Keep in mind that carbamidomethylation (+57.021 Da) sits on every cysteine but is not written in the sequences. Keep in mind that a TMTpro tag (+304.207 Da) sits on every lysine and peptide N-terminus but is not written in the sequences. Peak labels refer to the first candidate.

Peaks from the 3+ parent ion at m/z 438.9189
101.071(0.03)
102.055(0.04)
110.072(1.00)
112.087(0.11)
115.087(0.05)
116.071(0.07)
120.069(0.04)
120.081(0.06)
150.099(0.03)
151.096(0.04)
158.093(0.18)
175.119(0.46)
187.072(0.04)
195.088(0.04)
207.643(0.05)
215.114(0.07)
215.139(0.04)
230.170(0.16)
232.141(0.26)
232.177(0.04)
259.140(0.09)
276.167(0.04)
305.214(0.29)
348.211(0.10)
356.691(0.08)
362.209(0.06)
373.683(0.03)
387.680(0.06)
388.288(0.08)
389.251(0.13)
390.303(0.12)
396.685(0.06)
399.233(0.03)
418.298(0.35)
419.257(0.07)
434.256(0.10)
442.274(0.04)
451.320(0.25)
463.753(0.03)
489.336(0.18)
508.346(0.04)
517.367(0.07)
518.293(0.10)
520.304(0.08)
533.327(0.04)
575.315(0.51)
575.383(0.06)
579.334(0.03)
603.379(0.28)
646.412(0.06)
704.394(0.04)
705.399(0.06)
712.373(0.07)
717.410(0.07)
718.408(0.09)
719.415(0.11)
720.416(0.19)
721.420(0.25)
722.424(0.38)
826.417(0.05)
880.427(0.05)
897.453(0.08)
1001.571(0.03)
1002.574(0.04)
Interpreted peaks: 175.12 y1, 276.17 y2, 389.25 y3, 518.29 y4, 575.32 y5, 712.37 y6, 356.69 y6^2, 826.42 y7, 897.45 y8, 418.30 b1, 489.34 b2, 603.38 b3, 399.23 b5^2, 463.75 b6^2, 158.09 y1-NH3, 259.14 y2-NH3, 880.43 y8-NH3, 722.42 b4-H2O, 362.21 b4-NH3^2, 390.30 a1, 575.38 a3, 187.07 GE internal, 195.09 HG internal, 215.14 LT internal, 102.06 immonium E, 110.07 immonium H, 112.09 immonium R-NH3, 305.21 intact tag
Peptide: LANHGELTR
Reliability: 0.99
Not ruled out: none
Monoisotopic mass: 1313.7376 Da
Precursor error: -2.1 ppm
Matched intensity: 63%
Bond coverage: 8 of 8
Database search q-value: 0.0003
Residues the ladder does not order: none

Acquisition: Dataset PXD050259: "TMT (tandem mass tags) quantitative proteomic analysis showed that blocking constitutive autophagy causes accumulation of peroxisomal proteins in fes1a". The sample is from Arabidopsis thaliana. Conditions of this sample: material: seedlings; medium: MS solid medium. Protein digestion was performed with trypsin. Spectra were acquired by HCD fragmentation; the instrument was Q Exactive HF.